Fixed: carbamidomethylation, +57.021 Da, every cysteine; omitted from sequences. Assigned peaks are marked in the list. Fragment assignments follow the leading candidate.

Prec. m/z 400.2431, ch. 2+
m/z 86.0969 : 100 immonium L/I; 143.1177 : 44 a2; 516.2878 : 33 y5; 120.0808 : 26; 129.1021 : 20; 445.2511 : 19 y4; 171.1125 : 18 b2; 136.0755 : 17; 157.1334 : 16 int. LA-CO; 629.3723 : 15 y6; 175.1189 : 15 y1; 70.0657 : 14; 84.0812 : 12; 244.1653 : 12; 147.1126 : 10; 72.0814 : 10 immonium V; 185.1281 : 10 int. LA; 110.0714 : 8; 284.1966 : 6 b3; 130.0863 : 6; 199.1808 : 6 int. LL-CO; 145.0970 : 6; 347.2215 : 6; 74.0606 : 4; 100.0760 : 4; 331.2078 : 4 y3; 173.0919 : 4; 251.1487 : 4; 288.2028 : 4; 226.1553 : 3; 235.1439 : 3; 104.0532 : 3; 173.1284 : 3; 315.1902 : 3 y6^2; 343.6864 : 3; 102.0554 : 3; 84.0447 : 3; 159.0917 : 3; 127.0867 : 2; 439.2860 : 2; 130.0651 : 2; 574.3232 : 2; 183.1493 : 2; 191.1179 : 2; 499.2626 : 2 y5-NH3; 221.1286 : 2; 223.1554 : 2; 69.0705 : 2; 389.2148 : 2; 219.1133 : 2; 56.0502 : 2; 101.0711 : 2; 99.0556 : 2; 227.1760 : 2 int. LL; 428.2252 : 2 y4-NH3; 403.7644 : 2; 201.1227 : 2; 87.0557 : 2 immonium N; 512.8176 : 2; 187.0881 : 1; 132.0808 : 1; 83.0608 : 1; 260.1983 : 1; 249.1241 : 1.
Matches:
- GLLANGVR (confidence 0.98)
Mods: none | Explained intensity: 58% | Bonds covered: 5 of 7 | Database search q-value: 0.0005 | Order not shown by the fragments: G1-L2, G6-V7

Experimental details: Sampled organism(s): Nasonia vitripennis. The protein sample was treated with trypsin for digestion. Acquisition was done on Q Exactive HF.